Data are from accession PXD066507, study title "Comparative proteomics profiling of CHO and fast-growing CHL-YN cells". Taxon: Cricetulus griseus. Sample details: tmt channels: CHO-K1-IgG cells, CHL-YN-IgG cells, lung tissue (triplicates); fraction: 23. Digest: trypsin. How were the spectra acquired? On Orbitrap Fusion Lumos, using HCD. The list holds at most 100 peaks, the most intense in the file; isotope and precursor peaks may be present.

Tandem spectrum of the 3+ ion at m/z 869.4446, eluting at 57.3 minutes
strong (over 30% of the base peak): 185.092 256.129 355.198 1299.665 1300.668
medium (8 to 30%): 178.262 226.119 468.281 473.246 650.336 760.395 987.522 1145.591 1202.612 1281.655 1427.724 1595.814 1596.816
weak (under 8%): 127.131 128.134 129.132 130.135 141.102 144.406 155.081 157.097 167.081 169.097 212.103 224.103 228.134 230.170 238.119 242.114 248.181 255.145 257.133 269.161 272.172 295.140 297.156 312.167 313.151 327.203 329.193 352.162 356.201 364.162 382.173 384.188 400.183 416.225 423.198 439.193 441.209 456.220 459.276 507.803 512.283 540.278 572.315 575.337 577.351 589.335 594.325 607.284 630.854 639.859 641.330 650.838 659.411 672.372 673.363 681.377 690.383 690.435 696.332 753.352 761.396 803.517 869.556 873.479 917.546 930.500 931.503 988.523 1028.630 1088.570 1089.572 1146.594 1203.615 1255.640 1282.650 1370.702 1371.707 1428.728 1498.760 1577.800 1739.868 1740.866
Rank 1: (ac)-AAAVLSGPSAGSPAGAPGGTGGLSTVGSGPR 99%
PTMs: acetylation on the N-terminus | Theoretical neutral mass: 2605.3096 Da | Share of listed intensity explained: 83% | Bond coverage: 23 of 30 | From protein: Proline-, glutamic acid- and leucine-rich protein 1 (Pelp1, A0A8C2LCM9) | Position in protein: 2-32 | Taxon: Cricetulus griseus | Observed mass: 2605.312 Da
Assignments: {"272.172": "y2 +PR", "329.193": "y3 +G", "416.225": "y4 +S", "473.246": "y5 +G", "572.315": "y6 +V", "673.363": "y7 +T", "760.395": "y8 +S", "873.479": "y9 +L", "930.500": "y10 +G", "987.522": "y11 +G", "1088.570": "y12 +T", "1145.591": "y13 +G", "1202.612": "y14 +G", "1299.665": "y15 +P", "650.336": "y15^2", "1370.702": "y16 +A", "1427.724": "y17 +G", "1498.760": "y18 +A", "1595.814": "y19 +P", "1739.868": "y21 +GS", "185.092": "b2 +(ac)-AA", "256.129": "b3 +A", "355.198": "b4 +V", "468.281": "b5 +L", "255.145": "y2-NH3", "312.167": "y3-NH3", "456.220": "y5-NH3", "1281.655": "y15-H2O", "641.330": "y15-H2O^2", "1577.800": "y19-H2O", "167.081": "b2-H2O", "238.119": "b3-H2O", "594.325": "b7-H2O", "157.097": "a2", "228.134": "a3", "327.203": "a4", "141.102": "internal PA-CO", "155.081": "internal GP", "169.097": "internal PA", "212.103": "internal PGG", "224.103": "internal SGP-H2O", "226.119": "internal PAG", "242.114": "internal SGP", "297.156": "internal PAGA", "313.151": "internal GPSA", "400.183": "internal PSAGS", "127.131": "reporter", "128.134": "reporter", "129.132": "reporter", "130.135": "reporter", "257.133": "b3+i", "356.201": "b4+i", "650.838": "y15^2+i", "761.396": "y8+i", "931.503": "y10+i", "988.523": "y11+i", "1089.572": "y12+i", "1146.594": "y13+i", "1203.615": "y14+i", "1282.650": "y15-H2O+i", "1300.668": "y15+i", "1371.707": "y16+i", "1428.728": "y17+i", "1596.816": "y19+i", "1740.866": "y21+i"}